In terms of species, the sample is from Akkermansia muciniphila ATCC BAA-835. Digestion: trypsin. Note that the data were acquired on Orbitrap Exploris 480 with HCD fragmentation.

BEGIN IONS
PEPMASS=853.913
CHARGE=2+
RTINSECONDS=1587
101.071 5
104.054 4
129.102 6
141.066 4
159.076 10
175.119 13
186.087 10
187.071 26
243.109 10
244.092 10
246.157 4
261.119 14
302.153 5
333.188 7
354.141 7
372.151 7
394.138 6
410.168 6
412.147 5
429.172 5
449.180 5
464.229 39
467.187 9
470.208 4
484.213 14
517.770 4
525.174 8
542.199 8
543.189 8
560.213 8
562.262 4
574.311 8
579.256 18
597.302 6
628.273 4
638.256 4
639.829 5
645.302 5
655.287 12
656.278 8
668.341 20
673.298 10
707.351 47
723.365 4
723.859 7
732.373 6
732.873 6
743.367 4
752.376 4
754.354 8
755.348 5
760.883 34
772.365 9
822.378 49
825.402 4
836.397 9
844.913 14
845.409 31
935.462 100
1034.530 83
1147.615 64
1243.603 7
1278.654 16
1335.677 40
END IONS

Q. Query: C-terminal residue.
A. Arginine, R.

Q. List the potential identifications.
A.
* GEGQGMLVLDKDMSAR	confident, 99%

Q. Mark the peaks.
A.
ion	m/z
y8	935.462
y9	1034.530
y10	1147.615
y7	822.378
y6	707.351
y12	1335.677
y4	464.229
y14 2+	760.883
b2	187.071
y12 2+	668.341
y5	579.256
y11	1278.654
precursor-H2O 2+	844.913
y1	175.119
b7-H2O	655.287
b3	244.092
int(GQ)	186.087
b7	673.298
int(GQG)	243.109
a2	159.076
b8	772.365
b6-H2O	542.199
b8-H2O	754.354
y10 2+	574.311
b6-NH3	543.189
b6	560.213
b4	372.151
y13-NH3 2+	723.859
y3	333.188
b4-H2O	354.141
b12	1243.603
y13 2+ isotope	732.873
y13 2+	732.373
int(GML)	302.153
a7	645.302
b5-NH3	412.147
y11 2+	639.829
immonium Q	101.071
b5	429.172
y9 2+	517.770
y13-H2O 2+	723.365
y15 2+	825.402
immonium M	104.054
y2	246.157

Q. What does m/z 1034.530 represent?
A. The annotation at m/z 1034.530 is y9, which stands for the last 9 residues (VLDKDMSAR), charge 1+.

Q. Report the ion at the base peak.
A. It is y8 at m/z 935.462: the last 8 residues (LDKDMSAR), charge 1+.

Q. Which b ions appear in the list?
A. b2, b3, b4, b5, b6, b7, b8 and b12.